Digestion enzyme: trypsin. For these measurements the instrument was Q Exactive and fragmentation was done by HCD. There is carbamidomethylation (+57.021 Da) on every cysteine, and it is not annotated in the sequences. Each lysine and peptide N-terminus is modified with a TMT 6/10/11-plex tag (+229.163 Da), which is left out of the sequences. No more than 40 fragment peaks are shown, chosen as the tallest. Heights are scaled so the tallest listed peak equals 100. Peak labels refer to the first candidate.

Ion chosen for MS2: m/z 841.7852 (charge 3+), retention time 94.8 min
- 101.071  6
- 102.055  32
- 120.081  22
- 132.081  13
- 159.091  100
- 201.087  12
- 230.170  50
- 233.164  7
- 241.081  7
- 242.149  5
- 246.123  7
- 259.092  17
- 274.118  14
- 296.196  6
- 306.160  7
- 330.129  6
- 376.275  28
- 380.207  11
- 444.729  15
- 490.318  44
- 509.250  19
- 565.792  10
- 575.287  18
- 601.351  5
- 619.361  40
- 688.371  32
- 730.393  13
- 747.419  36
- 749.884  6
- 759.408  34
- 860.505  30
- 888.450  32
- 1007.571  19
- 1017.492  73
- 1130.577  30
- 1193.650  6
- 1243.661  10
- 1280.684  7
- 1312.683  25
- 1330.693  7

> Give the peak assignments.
{"y1": 376.275, "y2": 490.318, "y3": 619.361, "y4": 747.419, "y5": 860.505, "y6": 1007.571, "y7": 1193.650, "y8": 1280.684, "b3": 575.287, "b4": 688.371, "b5": 759.408, "b6": 888.450, "b7": 1017.492, "b8": 1130.577, "b9": 1243.661, "b10": 1330.693, "y3-H2O": 601.351, "y4-NH3": 730.393, "b10-H2O": 1312.683, "internal-AE": 201.087, "internal-EE-H2O": 241.081, "internal-LQ": 242.149, "internal-SW-CO": 246.123, "internal-EE": 259.092, "internal-SW": 274.118, "internal-AEE": 330.129, "imm. Q": 101.071, "imm. E": 102.055, "imm. F": 120.081, "imm. W": 159.091, "whole tag": 230.170}

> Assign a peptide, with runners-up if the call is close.
DTELAEELLSWFLQENK
Estimated confidence: confident, 99%

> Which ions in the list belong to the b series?
b3, b4, b5, b6, b7, b8, b9 and b10.

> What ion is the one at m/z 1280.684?
Peak m/z 1280.684 -> y8: the last 8 residues (SWFLQENK), charge 1+.

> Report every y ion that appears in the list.
y1, y2, y3, y4, y5, y6, y7 and y8.

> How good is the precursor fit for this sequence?
The m/z calculates to 841.7843, so the error is +1.1 ppm.